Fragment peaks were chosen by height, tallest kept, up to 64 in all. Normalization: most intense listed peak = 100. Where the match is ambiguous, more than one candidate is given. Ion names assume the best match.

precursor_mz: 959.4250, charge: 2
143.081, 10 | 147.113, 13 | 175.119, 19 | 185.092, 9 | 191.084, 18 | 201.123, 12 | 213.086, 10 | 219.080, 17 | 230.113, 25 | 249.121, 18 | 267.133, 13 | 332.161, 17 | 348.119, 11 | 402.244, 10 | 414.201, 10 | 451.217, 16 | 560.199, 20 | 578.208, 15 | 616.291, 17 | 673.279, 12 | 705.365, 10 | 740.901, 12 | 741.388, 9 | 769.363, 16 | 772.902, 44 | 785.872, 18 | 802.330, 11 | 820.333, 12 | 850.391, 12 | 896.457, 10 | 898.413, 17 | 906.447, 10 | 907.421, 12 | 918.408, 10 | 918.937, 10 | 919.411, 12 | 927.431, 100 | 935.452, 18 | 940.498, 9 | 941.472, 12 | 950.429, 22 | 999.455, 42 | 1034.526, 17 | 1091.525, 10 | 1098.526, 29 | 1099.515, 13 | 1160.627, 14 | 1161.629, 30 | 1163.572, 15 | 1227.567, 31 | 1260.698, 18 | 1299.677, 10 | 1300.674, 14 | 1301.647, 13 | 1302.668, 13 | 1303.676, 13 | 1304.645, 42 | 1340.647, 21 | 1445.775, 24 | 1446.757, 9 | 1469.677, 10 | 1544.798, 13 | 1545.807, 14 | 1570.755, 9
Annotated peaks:
147.113 y1
191.084 a2
219.080 b2
348.119 b3
560.199 b5-H2O
578.208 b5
673.279 b6-H2O
705.365 y6-CH4SO
769.363 y6
785.872 y13^2
802.330 b7-H2O
820.333 b7
850.391 y14^2
898.413 y7
907.421 y15-NH3^2
919.411 b8
927.431 precursor-CH4SO^2
935.452 y8-CH4SO
950.429 precursor-H2O^2
999.455 y8
1034.526 y9-CH4SO
1098.526 y9
1163.572 y10-CH4SO
1227.567 y10
1340.647 y11
1469.677 y12
1570.755 y13
Best hit: SMETELEVTEGM(+15.99)RFDK
Reliability: fairly confident, 90%
Calculated mass: 1916.8496 Da | Explained intensity: 49% | Backbone bonds with an ion: 10 of 15 | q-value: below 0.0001 | Precursor neutral mass: 1916.835 Da

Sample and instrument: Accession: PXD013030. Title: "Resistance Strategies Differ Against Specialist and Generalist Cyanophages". The sample: organism: Synechococcus; treatment: cyanophage infection. Peptides were generated by digestion with trypsin. MS instrument: Q Exactive | fragmentation: HCD.